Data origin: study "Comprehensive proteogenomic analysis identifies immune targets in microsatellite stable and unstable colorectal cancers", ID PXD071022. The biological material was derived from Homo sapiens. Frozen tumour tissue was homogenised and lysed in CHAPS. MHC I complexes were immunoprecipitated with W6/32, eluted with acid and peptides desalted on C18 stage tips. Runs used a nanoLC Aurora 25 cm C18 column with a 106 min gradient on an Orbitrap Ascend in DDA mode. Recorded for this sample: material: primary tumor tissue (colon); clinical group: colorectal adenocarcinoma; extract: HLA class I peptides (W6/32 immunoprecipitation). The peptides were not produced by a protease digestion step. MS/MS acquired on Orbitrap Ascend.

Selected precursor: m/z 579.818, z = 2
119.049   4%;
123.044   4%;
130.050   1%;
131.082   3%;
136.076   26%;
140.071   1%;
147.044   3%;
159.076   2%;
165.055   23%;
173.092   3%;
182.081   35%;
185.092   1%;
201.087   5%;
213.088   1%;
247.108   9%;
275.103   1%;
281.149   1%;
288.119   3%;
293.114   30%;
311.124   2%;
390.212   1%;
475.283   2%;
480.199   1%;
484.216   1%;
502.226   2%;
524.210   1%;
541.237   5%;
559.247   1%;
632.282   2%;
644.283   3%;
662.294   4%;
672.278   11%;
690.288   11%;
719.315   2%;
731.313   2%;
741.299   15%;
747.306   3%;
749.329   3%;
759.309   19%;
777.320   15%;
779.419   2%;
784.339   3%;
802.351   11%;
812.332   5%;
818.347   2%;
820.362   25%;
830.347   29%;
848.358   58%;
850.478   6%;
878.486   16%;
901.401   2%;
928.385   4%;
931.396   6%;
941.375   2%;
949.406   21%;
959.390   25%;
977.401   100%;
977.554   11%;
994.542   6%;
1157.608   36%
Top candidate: RKHIDEVVY
Estimated confidence: 0.60
Runners-up: another sequence or form, 0.40
Measured neutral mass: 1157.621 Da
What each peak is: 136.076 = Y immonium, 182.081 = y1, 281.149 = y2, 390.212 = b6^2+, 779.419 = b6, 878.486 = b7, 977.554 = b8
Probably co-isolated: ETDRGMSAEY, 2+, precursor 579.74. Ions: 311.124 = y2, 502.226 = b4, 559.247 = b5, 690.288 = b6, 777.320 = b7, 848.358 = b8, 928.385 = y8, 977.401 = b9